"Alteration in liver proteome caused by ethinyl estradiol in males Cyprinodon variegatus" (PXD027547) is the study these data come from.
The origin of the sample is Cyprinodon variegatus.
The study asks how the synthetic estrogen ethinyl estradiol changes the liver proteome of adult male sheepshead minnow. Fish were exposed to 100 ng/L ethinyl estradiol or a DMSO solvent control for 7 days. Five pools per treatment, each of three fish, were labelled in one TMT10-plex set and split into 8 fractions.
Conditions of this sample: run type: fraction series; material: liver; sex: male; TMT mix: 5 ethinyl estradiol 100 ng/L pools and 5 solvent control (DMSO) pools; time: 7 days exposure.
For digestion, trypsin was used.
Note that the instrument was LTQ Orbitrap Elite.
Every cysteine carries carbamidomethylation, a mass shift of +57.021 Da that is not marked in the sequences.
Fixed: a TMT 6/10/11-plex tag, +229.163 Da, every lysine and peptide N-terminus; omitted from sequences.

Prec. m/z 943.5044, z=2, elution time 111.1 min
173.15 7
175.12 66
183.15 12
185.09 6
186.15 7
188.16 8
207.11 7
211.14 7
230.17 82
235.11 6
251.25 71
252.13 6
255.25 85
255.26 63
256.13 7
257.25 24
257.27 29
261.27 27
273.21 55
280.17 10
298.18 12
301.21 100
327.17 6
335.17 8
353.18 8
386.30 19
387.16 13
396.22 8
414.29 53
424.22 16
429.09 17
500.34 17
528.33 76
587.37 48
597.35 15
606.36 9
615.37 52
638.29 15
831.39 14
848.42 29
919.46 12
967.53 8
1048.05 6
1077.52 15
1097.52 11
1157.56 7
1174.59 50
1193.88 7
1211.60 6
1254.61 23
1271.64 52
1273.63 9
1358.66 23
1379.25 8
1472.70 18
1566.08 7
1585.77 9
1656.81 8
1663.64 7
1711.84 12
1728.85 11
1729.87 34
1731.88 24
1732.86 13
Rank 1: ALNSPPGTAPISFNDR (firm, 99%)
Modifications: only the fixed ones
Mass error: +2.4 ppm
Share of listed intensity explained: 65%
Backbone bonds with an ion: 10 of 15
Measured neutral mass: 1884.994 Da
Residues the ladder does not order: G7-T8, P10-I11, S12-D15
Peak identities:
y1	175.12
int(PI-CO)	183.15
int(SP)	185.09
int(SF-CO)	207.11
int(PI)	211.14
tag ion	230.17
int(SF)	235.11
int(PPG)	252.13
int(PGT)	256.13
a1	273.21
int(PIS-H2O)	280.17
int(PIS)	298.18
b1	301.21
int(PGTA)	327.17
int(PPGT)	353.18
a2	386.30
y3-NH3	387.16
b2	414.29
int(PPGTA)	424.22
a3	500.34
b3	528.33
a4	587.37
b4-H2O	597.35
b4	615.37
y5	638.29
y7-NH3	831.39
y7	848.42
y8	919.46
b8	967.53
y10	1077.52
y11-NH3	1157.56
y11	1174.59
y12-NH3	1254.61
y12	1271.64
y13	1358.66
y14	1472.70
y15	1585.77